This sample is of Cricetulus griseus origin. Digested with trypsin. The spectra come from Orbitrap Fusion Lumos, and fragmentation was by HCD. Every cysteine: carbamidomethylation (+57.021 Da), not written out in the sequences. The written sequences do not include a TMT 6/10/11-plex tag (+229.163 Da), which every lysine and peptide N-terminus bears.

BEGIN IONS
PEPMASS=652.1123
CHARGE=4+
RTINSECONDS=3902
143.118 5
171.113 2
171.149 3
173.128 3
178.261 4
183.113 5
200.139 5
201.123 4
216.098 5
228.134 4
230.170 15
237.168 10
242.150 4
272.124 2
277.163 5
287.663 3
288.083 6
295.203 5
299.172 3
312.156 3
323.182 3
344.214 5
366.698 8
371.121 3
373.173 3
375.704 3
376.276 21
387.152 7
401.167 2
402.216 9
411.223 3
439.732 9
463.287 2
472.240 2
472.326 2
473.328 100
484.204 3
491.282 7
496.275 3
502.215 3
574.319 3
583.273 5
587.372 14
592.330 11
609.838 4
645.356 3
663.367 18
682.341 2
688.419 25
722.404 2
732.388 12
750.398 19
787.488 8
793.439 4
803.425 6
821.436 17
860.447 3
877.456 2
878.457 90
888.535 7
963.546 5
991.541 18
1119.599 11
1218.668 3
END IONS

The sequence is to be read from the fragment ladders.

The neutral mass calculated from the precursor m/z 652.1123 and charge 4+ is 2604.420 Da.

The y series goes from the C-terminus, and its starting value is water plus a proton (19.018):
y1 376.276: +357.258 = K(+229.16)
y2 473.328: +97.052 = P
y3 587.372: +114.044 = N
y4 688.419: +101.047 = T
y5 787.488: +99.069 = V
y6 888.535: +101.047 = T
Final y -> MH+: 1716.89 = an unread stretch

b series, reading in from the N-terminus, initial value a proton (1.007):
b1 344.214: +343.207 = N with the terminal +229.16
b2 491.282: +147.068 = F
b3 592.330: +101.048 = T
b4 663.367: +71.037 = A
b5 750.398: +87.031 = S
b6 821.436: +71.038 = A
b7 878.457: +57.021 = G
b8 991.541: +113.084 = L/I
b9 1119.599: +128.058 = Q
b10 1218.668: +99.069 = V

Across the two ladders, b 1218.668 to the complement of y 888.535: 499.23 = an unread stretch

Reading, N- to C-terminus: NFTASAGLQV<gap 499.23>TVTNPK (unresolved stretches are given as masses). Each L may be isoleucine.

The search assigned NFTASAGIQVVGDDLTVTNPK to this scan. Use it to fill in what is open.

- VGDDL: calculated 499.228, observed 499.23
Whole peptide: calculated 2604.416 Da, measured 2604.420.

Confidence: 0.99
Peak assignments:
143.118	int(GI-CO)
171.113	int(GI)
173.128	int(TV-CO)
183.113	int(TV-H2O)
200.139	int(QV-CO)
201.123	int(TV)
216.098	int(TN)
228.134	int(QV)
230.170	tag ion
237.168	y2++
242.150	int(IQ)
272.124	int(VGD)
288.083	int(GDD)
299.172	int(GIQ)
344.214	b1
376.276	y1
387.152	int(VGDD)
401.167	int(GDDL)
463.287	a2
473.328	y2
491.282	b2
574.319	b3-H2O
587.372	y3
592.330	b3
645.356	b4-H2O
663.367	b4
688.419	y4
722.404	a5
732.388	b5-H2O
750.398	b5
787.488	y5
793.439	a6
803.425	b6-H2O
821.436	b6
860.447	b7-H2O
878.457	b7
888.535	y6
963.546	a8
991.541	b8
1119.599	b9
1218.668	b10